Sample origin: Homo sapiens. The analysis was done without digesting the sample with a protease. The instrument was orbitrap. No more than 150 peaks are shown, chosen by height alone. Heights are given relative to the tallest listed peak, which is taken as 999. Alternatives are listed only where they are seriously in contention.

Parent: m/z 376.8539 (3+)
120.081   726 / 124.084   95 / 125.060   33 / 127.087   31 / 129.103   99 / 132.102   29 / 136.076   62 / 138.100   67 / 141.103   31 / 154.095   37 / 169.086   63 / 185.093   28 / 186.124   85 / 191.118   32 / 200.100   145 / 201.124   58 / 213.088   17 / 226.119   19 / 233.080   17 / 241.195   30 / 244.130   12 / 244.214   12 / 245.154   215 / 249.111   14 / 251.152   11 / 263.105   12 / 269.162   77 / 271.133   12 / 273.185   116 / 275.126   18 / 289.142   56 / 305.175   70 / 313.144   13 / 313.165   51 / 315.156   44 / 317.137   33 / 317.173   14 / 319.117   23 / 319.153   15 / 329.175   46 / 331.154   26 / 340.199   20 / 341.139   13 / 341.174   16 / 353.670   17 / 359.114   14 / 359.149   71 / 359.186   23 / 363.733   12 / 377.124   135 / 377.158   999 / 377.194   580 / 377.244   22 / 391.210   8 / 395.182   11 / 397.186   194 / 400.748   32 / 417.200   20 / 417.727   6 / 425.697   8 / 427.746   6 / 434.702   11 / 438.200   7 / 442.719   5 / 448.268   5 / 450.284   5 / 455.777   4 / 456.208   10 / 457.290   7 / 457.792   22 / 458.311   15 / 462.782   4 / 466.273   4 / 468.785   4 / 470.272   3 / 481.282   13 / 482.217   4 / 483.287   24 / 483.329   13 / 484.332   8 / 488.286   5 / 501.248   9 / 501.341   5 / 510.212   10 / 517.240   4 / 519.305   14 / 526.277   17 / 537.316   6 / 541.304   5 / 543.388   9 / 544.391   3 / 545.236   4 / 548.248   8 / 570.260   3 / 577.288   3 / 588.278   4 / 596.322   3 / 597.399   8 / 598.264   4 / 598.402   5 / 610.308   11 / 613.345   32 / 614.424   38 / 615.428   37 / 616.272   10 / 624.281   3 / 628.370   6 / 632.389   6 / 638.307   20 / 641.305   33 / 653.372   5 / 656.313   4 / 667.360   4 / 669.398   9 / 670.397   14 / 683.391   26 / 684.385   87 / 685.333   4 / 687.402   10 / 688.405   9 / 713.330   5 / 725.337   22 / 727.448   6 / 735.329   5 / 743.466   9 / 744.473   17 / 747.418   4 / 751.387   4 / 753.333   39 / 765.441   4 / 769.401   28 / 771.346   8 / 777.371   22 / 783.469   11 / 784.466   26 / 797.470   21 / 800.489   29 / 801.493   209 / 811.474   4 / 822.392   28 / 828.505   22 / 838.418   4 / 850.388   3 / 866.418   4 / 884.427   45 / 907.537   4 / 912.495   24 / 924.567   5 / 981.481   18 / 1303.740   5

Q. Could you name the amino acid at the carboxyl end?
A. Leucine or isoleucine [L/I].

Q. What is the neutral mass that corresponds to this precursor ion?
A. 1127.540 Da, where the mass equals 3 times (m/z − 1.00728).

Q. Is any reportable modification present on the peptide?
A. Negative.

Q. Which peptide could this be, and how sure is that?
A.
1. FPDKDWAHI, 0.99

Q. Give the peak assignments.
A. 120.081 imm. F; 132.102 y1; 251.152 y2-18; 269.162 y2; 340.199 y3; 395.182 b6^2+; 442.719 y7^2+; 456.208 internal-PDKD; 501.248 internal-KDWA; 510.212 internal-DWAH; 526.277 y4; 545.236 internal-DKDW; 641.305 y5; 713.330 internal-PDKDWA; 751.387 y6-18; 769.401 y6; 771.346 b6-18; 866.418 y7-18; 884.427 y7; 981.481 y8
Probably co-isolated: AFDLAYRKF/3 at m/z 377.54, with 450.284 y3; 613.345 y4; 684.385 y5; 797.470 y6; 912.495 y7